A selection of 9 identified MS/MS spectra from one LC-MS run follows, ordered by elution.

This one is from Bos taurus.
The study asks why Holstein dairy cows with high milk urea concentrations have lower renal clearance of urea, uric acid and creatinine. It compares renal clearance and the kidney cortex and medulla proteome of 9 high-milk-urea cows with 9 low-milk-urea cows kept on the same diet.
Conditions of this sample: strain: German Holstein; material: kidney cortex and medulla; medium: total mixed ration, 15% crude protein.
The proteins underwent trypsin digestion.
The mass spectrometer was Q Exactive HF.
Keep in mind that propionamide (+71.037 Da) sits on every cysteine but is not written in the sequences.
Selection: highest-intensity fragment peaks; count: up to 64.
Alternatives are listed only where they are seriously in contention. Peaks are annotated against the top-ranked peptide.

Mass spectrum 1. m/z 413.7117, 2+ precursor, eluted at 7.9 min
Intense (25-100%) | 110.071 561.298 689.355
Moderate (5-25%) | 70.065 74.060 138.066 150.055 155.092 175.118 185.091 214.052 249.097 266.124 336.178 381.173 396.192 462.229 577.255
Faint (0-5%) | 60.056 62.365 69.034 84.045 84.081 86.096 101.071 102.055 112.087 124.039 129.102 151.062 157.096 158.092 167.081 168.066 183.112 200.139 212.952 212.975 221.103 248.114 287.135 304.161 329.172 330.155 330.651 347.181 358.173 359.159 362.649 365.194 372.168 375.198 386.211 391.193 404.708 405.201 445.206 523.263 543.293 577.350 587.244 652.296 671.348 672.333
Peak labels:
| m/z | ion |
|---|---|
| 84.05 | imm. E-H2O |
| 101.07 | imm. Q |
| 102.06 | imm. E |
| 110.07 | imm. H |
| 112.09 | imm. R-NH3 |
| 158.09 | y1-NH3+ |
| 175.12 | y1+ |
| 248.11 | b2-H2O+ |
| 249.10 | b2-NH3+ |
| 266.12 | b2+ |
| 287.14 | y2-NH3+ |
| 304.16 | y2+ |
| 336.18 | y6-H2O++ |
| 347.18 | b3-H2O+ |
| 358.17 | y3-NH3+ |
| 365.19 | b3+ |
| 375.20 | y3+ |
| 404.71 | precursor-H2O++ |
| 405.20 | precursor-NH3++ |
| 445.21 | y4-NH3+ |
| 462.23 | y4+ |
| 523.26 | b5+ |
| 561.30 | y5+ |
| 671.35 | y6-H2O+ |
| 672.33 | y6-NH3+ |
| 689.36 | y6+ |
Rank 1: HQVSAER - 0.99
Formula: C33H55N13O12; Precursor mass error: -0.6 ppm; Bonds covered: 6 of 6

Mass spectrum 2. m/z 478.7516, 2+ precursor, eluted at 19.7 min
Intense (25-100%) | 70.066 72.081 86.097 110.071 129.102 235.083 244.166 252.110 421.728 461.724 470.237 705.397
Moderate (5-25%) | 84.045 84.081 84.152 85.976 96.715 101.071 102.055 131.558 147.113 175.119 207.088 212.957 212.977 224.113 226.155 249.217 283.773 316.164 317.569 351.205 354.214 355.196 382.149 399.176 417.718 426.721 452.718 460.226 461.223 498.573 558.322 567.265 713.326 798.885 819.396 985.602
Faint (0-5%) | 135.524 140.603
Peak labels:
| m/z | ion |
|---|---|
| 70.07 | imm. P |
| 72.08 | imm. V |
| 84.05 | imm. Q-NH3 |
| 84.08 | imm. K-NH3 |
| 101.07 | imm. Q |
| 110.07 | imm. H |
| 129.10 | y1-H2O+ |
| 147.11 | y1+ |
| 224.11 | a2+ |
| 226.16 | y2-H2O+ |
| 235.08 | b2-NH3+ |
| 244.17 | y2+ |
| 252.11 | b2+ |
| 354.21 | y3-H2O+ |
| 355.20 | y3-NH3+ |
| 382.15 | b3-NH3+ |
| 399.18 | b3+ |
| 421.73 | y7++ |
| 470.24 | precursor-NH3++ |
| 558.32 | y5+ |
| 567.27 | b5-H2O+ |
| 705.40 | y6+ |
| 713.33 | b6+ |
Rank 1: NHFSVQPK - 0.99
Formula: C43H65N13O12; Precursor mass error: +1.1 ppm; Bonds covered: 5 of 7; Species: Bos taurus

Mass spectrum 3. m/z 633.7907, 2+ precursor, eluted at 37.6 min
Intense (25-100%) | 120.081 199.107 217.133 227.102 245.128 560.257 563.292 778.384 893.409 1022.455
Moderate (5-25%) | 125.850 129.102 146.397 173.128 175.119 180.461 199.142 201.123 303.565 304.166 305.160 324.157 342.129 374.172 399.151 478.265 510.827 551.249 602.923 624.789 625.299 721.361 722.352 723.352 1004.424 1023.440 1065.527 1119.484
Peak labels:
| m/z | ion |
|---|---|
| 120.08 | imm. F |
| 175.12 | y1+ |
| 199.11 | internal PE-CO |
| 217.13 | a2+ |
| 227.10 | internal PE |
| 245.13 | b2+ |
| 342.13 | internal PED |
| 374.17 | b3+ |
| 399.15 | internal PEDG |
| 551.25 | y11-H2O++ |
| 560.26 | y11++ |
| 563.29 | y5+ |
| 624.79 | precursor-H2O++ |
| 721.36 | y7+ |
| 778.38 | y8+ |
| 893.41 | y9+ |
| 1022.46 | y10+ |
Rank 1: FPEDGSAPYGAR - 0.99
Formula: C56H79N15O19; Precursor mass error: -0.6 ppm; Bonds covered: 7 of 11; Species: Bos taurus

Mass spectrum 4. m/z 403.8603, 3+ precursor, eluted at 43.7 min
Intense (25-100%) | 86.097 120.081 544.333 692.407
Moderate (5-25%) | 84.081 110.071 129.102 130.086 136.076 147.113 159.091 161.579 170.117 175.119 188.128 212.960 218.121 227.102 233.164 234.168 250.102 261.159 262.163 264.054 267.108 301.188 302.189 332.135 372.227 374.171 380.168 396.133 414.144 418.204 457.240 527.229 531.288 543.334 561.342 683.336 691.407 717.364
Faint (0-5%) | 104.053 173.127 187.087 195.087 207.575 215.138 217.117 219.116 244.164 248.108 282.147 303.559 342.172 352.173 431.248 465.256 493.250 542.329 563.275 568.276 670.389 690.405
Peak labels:
| m/z | ion |
|---|---|
| 84.08 | imm. K-NH3 |
| 86.10 | imm. L/I |
| 104.05 | imm. M |
| 110.07 | imm. H |
| 120.08 | imm. F |
| 129.10 | y1-H2O+ |
| 130.09 | y1-NH3+ |
| 136.08 | imm. Y |
| 147.11 | y1+ |
| 207.58 | b3++ |
| 267.11 | b2+ |
| 342.17 | y5++ |
| 374.17 | internal PEF |
| 396.13 | b3-H2O+ |
| 414.14 | b3+ |
| 457.24 | y3+ |
| 527.23 | b4+ |
| 568.28 | y4-H2O+ |
| 683.34 | y5+ |
Rank 1: HEM(ox)LPEFYK - 0.90
Formula: C56H80N12O16S; Precursor mass error: +4.5 ppm; Bonds covered: 5 of 8; Species: Bos taurus

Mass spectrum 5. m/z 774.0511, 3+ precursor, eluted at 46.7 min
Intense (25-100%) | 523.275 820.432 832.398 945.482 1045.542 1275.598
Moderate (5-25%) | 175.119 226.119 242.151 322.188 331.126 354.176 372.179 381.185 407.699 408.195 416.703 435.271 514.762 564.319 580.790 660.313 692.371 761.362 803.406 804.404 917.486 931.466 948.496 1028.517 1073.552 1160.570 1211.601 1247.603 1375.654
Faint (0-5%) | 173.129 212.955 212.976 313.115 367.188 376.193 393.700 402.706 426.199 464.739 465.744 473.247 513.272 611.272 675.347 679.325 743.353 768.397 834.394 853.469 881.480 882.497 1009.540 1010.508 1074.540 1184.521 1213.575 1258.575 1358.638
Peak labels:
| m/z | ion |
|---|---|
| 175.12 | y1+ |
| 226.12 | internal PQ |
| 242.15 | internal LQ |
| 313.12 | internal QSD-H2O |
| 322.19 | y2+ |
| 331.13 | internal QSD |
| 354.18 | internal PQQ |
| 372.18 | b6-H2O++ |
| 381.19 | b6++ |
| 407.70 | b7-H2O++ |
| 416.70 | b7++ |
| 435.27 | y3+ |
| 465.74 | y7-H2O++ |
| 473.25 | b8++ |
| 514.76 | y8-NH3++ |
| 523.28 | y8++ |
| 564.32 | y4+ |
| 580.79 | b10++ |
| 660.31 | b5+ |
| 675.35 | y5-NH3+ |
| 679.33 | y11-H2O++ |
| 692.37 | y5+ |
| 743.35 | b6-H2O+ |
| 761.36 | b6+ |
| 768.40 | b7-CH4SO+ |
| 803.41 | y6-NH3+ |
| 804.40 | a7+ |
| 820.43 | y6+ |
| 832.40 | b7+ |
| 881.48 | b8-CH4SO+ |
| 917.49 | a8+ |
| 931.47 | y7-NH3+ |
| 945.48 | b8+ |
| 948.50 | y7+ |
| 1009.54 | b9-CH4SO+ |
| 1028.52 | y8-NH3+ |
| 1045.54 | y8+ |
| 1160.57 | b10+ |
| 1211.60 | b11-CH4SO+ |
| 1247.60 | y10+ |
| 1258.58 | b11-NH3+ |
| 1275.60 | b11+ |
| 1358.64 | y11-NH3+ |
| 1375.65 | y11+ |
Rank 1: IRENM(ox)TALQSDPQQQELFR - 0.99
Formula: C97H158N30O34S; Precursor mass error: +1.6 ppm; Bonds covered: 14 of 18; Species: Bos taurus

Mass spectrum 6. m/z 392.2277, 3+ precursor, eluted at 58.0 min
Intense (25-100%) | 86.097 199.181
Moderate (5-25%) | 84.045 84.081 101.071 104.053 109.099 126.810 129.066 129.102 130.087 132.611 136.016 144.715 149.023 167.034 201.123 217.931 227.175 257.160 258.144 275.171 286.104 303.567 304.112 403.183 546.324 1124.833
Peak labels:
| m/z | ion |
|---|---|
| 84.05 | imm. E-H2O |
| 84.08 | imm. K-NH3 |
| 86.10 | imm. L/I |
| 101.07 | imm. Q |
| 129.10 | y1-H2O+ |
| 130.09 | y1-NH3+ |
| 199.18 | internal LL-CO |
| 201.12 | internal LS |
| 227.18 | internal LL |
| 257.16 | y2-H2O+ |
| 258.14 | y2-NH3+ |
| 275.17 | y2+ |
| 286.10 | b3-H2O+ |
| 304.11 | b3+ |
| 403.18 | b4+ |
| 546.32 | y5+ |
Rank 1: SSEVLLSALQK - 0.90
Formula: C51H91N13O18; Precursor mass error: +0.7 ppm; Bonds covered: 4 of 10; Species: Bos taurus

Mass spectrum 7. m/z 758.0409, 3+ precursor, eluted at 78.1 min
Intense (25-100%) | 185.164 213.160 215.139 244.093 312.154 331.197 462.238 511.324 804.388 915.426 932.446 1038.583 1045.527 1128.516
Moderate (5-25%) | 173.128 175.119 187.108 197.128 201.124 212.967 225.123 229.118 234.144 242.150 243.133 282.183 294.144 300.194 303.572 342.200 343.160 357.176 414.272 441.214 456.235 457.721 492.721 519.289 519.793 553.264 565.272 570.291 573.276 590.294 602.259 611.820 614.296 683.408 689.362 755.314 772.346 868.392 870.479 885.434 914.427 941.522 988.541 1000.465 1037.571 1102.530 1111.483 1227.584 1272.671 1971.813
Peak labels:
| m/z | ion |
|---|---|
| 185.16 | a2+ |
| 201.12 | internal DL-CO |
| 213.16 | b2+ |
| 215.14 | internal LE-CO |
| 225.12 | internal LE-H2O |
| 229.12 | internal DL |
| 234.14 | y2+ |
| 242.15 | internal LQ |
| 243.13 | internal LE |
| 244.09 | internal EN |
| 331.20 | y3+ |
| 342.20 | b3+ |
| 343.16 | internal DQV |
| 357.18 | internal LEN |
| 457.72 | y8-H2O++ |
| 462.24 | y4+ |
| 553.26 | b5-NH3+ |
| 570.29 | b5+ |
| 573.28 | y5-NH3+ |
| 590.29 | y5+ |
| 689.36 | y6+ |
| 755.31 | b7-NH3+ |
| 772.35 | b7+ |
| 804.39 | y7+ |
| 868.39 | b8-NH3+ |
| 885.43 | b8+ |
| 914.43 | y8-H2O+ |
| 915.43 | y8-NH3+ |
| 932.45 | y8+ |
| 1000.47 | b9+ |
| 1045.53 | y9+ |
| 1111.48 | b10-NH3+ |
| 1128.52 | b10+ |
| 1227.58 | b11+ |
| 1272.67 | y11+ |
Rank 1: VLENNSDLDQVLQDVQMPSK - 0.99
Formula: C95H158N26O36S; Precursor mass error: -1.9 ppm; Bonds covered: 15 of 19; Species: Bos taurus

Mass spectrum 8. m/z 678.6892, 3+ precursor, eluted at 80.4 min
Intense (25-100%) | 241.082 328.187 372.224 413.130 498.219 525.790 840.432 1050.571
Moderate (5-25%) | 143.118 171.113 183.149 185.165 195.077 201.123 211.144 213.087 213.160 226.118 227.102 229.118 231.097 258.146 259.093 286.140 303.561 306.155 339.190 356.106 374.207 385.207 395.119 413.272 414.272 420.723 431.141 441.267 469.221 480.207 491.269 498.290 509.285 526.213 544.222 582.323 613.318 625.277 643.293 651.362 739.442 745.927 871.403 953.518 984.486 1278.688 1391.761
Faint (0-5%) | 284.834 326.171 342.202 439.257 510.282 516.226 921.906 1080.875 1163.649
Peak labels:
| m/z | ion |
|---|---|
| 143.12 | internal GI-CO |
| 171.11 | internal GI |
| 183.15 | internal LP-CO |
| 185.17 | internal IV-CO |
| 201.12 | internal LD-CO |
| 211.14 | internal LP |
| 213.16 | internal IV |
| 226.12 | internal PQ |
| 229.12 | internal LD |
| 231.10 | a2+ |
| 241.08 | b2-H2O+ |
| 258.15 | y2-NH3+ |
| 259.09 | b2+ |
| 286.14 | internal DGI |
| 306.16 | internal PAH |
| 326.17 | internal DLP |
| 328.19 | internal VLD |
| 339.19 | y6++ |
| 342.20 | internal LDL |
| 356.11 | b3-H2O+ |
| 372.22 | y3+ |
| 374.21 | internal PLY |
| 385.21 | internal DGIV |
| 413.13 | b4-H2O+ |
| 420.72 | y7++ |
| 431.14 | b4+ |
| 439.26 | internal LDLP |
| 441.27 | internal IVLD |
| 469.22 | internal YPAH |
| 491.27 | y4-H2O+ |
| 509.29 | y4+ |
| 516.23 | a5+ |
| 525.79 | y9++ |
| 526.21 | b5-H2O+ |
| 544.22 | b5+ |
| 582.32 | y10++ |
| 625.28 | b6-H2O+ |
| 643.29 | b6+ |
| 745.93 | y13++ |
| 840.43 | y7+ |
| 871.40 | b8+ |
| 953.52 | y8+ |
| 984.49 | b9+ |
| 1050.57 | y9+ |
| 1163.65 | y10+ |
| 1278.69 | y11+ |
| 1391.76 | y12+ |
Rank 1: EEDGIVLDLPLYPAHPQK - 0.99
Formula: C93H144N22O29; Precursor mass error: -0.6 ppm; Bonds covered: 12 of 17; Species: Bos taurus

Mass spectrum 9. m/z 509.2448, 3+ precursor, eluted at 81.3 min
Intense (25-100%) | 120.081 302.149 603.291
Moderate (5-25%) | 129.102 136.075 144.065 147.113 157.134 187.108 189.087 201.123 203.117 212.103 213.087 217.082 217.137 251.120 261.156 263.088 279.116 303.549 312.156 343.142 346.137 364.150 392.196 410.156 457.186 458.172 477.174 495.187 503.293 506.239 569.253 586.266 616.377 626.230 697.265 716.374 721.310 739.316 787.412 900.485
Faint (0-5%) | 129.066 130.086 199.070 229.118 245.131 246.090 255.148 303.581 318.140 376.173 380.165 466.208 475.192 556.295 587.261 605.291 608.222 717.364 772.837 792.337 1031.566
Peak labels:
| m/z | ion |
|---|---|
| 120.08 | imm. F |
| 129.10 | y1-H2O+ |
| 130.09 | y1-NH3+ |
| 147.11 | y1+ |
| 189.09 | a2+ |
| 199.07 | b2-H2O+ |
| 212.10 | internal PN |
| 217.08 | b2+ |
| 217.14 | internal MI-CO |
| 245.13 | internal MI |
| 246.09 | internal NM |
| 251.12 | internal FM-CO |
| 261.16 | y2+ |
| 263.09 | internal MM |
| 279.12 | internal FM |
| 302.15 | y5++ |
| 343.14 | internal PNM |
| 346.14 | b3-H2O+ |
| 364.15 | b3+ |
| 376.17 | internal MMI |
| 380.17 | internal TFM |
| 392.20 | y3+ |
| 410.16 | internal FMM |
| 457.19 | internal PNMN |
| 495.19 | b4+ |
| 506.24 | y4+ |
| 586.27 | y5-NH3+ |
| 603.29 | y5+ |
| 608.22 | b5-H2O+ |
| 626.23 | b5+ |
| 716.37 | y6+ |
| 721.31 | b6-H2O+ |
| 739.32 | b6+ |
| 787.41 | y7+ |
| 792.34 | b7-H2O+ |
Rank 1: DTFMMIALPNMNK - 0.99
Formula: C66H108N16O19S3; Precursor mass error: -0.9 ppm; Bonds covered: 11 of 12; Species: Bos taurus